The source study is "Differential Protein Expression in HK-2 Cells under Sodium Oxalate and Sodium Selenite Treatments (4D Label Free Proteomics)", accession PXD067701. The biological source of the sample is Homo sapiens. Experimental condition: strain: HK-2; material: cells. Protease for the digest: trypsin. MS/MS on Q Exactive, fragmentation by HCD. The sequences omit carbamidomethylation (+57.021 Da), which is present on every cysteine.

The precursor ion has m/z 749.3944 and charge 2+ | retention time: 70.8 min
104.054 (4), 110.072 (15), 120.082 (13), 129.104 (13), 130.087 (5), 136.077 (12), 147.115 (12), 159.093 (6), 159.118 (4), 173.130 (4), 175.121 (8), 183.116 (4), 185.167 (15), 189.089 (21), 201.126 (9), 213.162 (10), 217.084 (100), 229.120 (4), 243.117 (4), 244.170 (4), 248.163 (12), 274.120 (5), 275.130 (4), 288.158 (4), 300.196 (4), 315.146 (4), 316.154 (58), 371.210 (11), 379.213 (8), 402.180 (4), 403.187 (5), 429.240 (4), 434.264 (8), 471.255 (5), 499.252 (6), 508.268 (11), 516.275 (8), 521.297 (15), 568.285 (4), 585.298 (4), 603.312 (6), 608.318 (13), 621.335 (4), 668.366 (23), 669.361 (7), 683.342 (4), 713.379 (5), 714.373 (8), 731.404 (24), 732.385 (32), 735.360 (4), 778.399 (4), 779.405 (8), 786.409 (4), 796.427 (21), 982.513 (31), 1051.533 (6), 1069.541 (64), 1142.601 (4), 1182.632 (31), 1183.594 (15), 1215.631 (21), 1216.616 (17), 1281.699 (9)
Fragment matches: {"147.115": "y1", "248.163": "y2", "434.264": "y4", "521.297": "y5", "668.366": "y6", "796.427": "y7", "982.513": "y8", "1069.541": "y9", "1182.632": "y10", "1281.699": "y11", "217.084": "b2", "316.154": "b3", "429.240": "b4", "516.275": "b5", "129.104": "y1-H2O", "130.087": "y1-NH3", "779.405": "y7-NH3", "1051.533": "y9-H2O", "189.089": "a2", "288.158": "a3", "173.130": "internal-LS-CO", "183.116": "internal-LS-H2O", "185.167": "internal-VL-CO", "201.126": "internal-LS", "213.162": "internal-VL", "229.120": "internal-EV", "274.120": "internal-SW", "300.196": "internal-VLS", "315.146": "internal-WQ", "402.180": "internal-SWQ", "120.082": "imm(F)", "159.093": "imm(W)"}
First choice: SEVLSWQFSSVTK
ID confidence: 99%
Theoretical neutral mass: 1496.7511 Da
Precursor error: +15.4 ppm
Intensity explained: 65%
Backbone bonds with an ion: 10 of 12
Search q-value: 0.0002
Source protein: Signal transducer and activator of transcription 1-alpha/beta (STAT1, P42224)
Taxon: Homo sapiens
Measured neutral mass: 1496.774 Da
Peptide ends: one end was not made by the enzyme